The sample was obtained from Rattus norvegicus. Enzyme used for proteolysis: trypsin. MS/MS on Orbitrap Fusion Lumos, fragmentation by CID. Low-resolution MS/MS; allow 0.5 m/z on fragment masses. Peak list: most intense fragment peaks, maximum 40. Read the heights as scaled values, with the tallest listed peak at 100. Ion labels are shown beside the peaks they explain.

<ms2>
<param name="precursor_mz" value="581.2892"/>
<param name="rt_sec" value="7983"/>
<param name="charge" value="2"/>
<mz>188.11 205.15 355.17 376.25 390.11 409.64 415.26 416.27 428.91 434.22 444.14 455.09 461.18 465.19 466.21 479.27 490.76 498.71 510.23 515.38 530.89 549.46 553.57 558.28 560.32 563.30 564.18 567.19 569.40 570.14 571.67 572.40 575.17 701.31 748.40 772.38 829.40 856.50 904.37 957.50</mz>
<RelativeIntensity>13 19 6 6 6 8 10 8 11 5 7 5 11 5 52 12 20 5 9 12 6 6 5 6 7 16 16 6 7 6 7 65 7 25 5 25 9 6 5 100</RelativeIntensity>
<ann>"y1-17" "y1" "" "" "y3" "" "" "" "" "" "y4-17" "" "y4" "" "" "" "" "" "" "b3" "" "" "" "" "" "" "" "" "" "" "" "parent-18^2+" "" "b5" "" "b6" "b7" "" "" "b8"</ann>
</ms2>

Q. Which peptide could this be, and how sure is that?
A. (+229.16)-VGEGEAGQW
Assignment confidence: very strong, 99%
Alternative assignments: -

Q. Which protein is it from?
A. Hexokinase-4 (Gck, P17712), residues 91 to 99.